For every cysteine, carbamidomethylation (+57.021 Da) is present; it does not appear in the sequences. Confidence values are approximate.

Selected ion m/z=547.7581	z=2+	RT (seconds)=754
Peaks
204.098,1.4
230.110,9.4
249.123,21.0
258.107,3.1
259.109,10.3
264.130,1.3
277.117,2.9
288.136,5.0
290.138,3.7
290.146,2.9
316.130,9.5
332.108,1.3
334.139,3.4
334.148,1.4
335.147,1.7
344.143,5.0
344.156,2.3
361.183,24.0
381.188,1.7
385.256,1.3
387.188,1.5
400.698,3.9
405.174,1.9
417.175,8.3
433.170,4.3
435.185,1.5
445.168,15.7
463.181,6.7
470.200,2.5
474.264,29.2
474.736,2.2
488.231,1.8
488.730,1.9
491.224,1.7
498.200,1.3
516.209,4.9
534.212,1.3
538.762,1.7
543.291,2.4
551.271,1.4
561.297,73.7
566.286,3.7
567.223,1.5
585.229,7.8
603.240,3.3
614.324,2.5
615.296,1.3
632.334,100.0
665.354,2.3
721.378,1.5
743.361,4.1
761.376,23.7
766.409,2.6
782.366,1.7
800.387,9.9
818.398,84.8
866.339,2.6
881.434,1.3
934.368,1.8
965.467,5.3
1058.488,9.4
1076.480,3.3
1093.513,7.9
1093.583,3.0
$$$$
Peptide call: EFGEASLADR
Match confidence: 99%
Other contenders: none found
PTMs: none
Error: -2.2 ppm
Intensity explained: 81%
Protein: 2-oxoisovalerate dehydrogenase subunit alpha (Amuc_0887, B2UQI5)
Position in protein: 174-183
Taxon: Akkermansia muciniphila
Measured neutral mass: 1093.502 Da
Peaks accounted for:
290.15,y2 +DR
361.18,y3 +A
474.26,y4 +L
561.30,y5 +S
632.33,y6 +A
761.38,y7 +E
381.19,y7++
818.40,y8 +G
965.47,y9 +F
277.12,b2 +EF
334.14,b3 +G
463.18,b4 +E
534.21,b5 +A
344.16,y3-NH3
543.29,y5-H2O
614.32,y6-H2O
743.36,y7-H2O
800.39,y8-H2O
400.70,y8-H2O++
259.11,b2-H2O
316.13,b3-H2O
445.17,b4-H2O
516.21,b5-H2O
603.24,b6-H2O
249.12,a2
435.19,a4
258.11,internal-GEA
387.19,internal-SLAD
405.17,internal-FGEA

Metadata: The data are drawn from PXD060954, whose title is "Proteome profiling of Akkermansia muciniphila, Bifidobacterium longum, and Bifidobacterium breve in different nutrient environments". Source organism: Akkermansia muciniphila ATCC BAA-835. The sample: strain: ATCC BAA-835; treatment: monoculture; medium: BHI base medium; material: cell pellet; time: 24 h. Proteins were digested with trypsin. Data were collected on timsTOF Pro.